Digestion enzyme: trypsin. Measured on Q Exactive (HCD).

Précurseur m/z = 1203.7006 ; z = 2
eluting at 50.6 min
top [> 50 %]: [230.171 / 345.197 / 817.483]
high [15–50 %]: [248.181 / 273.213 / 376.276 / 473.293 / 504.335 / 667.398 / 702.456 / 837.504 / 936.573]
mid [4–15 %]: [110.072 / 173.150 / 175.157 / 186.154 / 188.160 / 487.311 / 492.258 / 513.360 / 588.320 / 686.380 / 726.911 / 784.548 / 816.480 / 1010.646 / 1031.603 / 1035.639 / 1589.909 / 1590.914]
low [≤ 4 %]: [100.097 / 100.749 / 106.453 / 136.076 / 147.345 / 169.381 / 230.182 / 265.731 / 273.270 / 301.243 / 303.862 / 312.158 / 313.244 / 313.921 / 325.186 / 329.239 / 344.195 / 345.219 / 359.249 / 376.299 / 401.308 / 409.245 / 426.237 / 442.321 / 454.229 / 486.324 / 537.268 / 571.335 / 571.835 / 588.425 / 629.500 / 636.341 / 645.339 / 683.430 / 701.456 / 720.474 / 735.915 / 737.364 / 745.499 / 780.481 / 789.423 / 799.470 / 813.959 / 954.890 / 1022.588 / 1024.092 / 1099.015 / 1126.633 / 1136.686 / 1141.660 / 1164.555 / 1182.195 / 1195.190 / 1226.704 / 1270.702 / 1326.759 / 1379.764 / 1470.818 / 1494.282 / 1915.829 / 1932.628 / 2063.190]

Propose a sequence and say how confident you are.
[TMT6plex]-N[Deamidated]K[TMT6plex]DPLNETVVGLYQK[TMT6plex] - 0.99

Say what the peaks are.
376.276 is y1; 504.335 is y2; 667.398 is y3; 780.481 is y4; 837.504 is y5; 936.573 is y6; 1035.639 is y7; 1136.686 is y8; 1379.764 is y10; 1589.909 is y12; 1031.603 is y14(2+); 345.197 is b1; 702.456 is b2; 817.483 is b3; 1141.660 is b6; 1270.702 is b7; 686.380 is b8(2+); 1470.818 is b9; 735.915 is b9(2+); 813.959 is b11(2+); 359.249 is y1-NH3; 486.324 is y2-H2O; 487.311 is y2-NH3; 1022.588 is y14-H2O(2+); 799.470 is b3-H2O; 726.911 is b9-H2O(2+); 1195.190 is p-NH3(2+); 325.186 is int PLN; 454.229 is int PLNE; 473.293 is int K[TMT6plex]D; 683.430 is int K[TMT6plex]DPL; 136.076 is imm. Y; 230.171 is whole tag; 1590.914 is y12 isotope